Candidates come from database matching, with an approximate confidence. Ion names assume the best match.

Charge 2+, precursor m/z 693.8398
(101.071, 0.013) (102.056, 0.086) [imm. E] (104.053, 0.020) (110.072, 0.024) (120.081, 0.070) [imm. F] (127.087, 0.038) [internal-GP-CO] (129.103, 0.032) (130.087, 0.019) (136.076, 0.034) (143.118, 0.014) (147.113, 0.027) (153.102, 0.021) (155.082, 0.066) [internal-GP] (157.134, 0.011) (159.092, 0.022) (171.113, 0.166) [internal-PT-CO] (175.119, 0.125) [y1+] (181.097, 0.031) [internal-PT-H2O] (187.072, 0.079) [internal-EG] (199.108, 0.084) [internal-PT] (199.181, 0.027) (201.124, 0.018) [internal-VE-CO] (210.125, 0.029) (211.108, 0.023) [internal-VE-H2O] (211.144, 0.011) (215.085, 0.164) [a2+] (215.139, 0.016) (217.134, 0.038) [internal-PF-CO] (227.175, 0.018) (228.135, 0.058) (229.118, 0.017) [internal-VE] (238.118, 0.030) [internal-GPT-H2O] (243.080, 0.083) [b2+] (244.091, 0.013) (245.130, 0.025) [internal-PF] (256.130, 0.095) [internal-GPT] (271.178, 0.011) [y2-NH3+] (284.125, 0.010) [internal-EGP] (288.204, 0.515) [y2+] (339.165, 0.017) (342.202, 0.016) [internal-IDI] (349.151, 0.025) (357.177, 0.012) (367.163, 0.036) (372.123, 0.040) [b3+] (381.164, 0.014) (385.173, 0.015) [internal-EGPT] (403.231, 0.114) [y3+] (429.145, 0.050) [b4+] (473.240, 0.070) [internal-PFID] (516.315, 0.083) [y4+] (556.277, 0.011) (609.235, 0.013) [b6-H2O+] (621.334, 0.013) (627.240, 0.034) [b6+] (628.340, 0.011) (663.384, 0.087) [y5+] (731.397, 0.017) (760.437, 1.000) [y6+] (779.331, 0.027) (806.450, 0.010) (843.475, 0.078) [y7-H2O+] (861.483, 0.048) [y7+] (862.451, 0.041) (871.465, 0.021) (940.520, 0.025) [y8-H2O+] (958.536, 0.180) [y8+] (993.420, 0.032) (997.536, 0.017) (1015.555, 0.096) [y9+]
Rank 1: C[Pyro-carbamidomethyl]VEGPTPFIDIR
Certainty: 75%

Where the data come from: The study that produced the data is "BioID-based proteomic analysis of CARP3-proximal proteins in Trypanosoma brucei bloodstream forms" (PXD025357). The analysed material came from Trypanosoma brucei. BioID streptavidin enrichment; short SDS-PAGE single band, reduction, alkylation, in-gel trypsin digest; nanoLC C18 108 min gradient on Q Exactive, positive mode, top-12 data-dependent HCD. Sample conditions: material: cells; time: bloodstream form. The proteins had been digested by trypsin. Spectra from Q Exactive. Processing: isotope clusters collapsed and converted to charge 1; other peaks left as measured.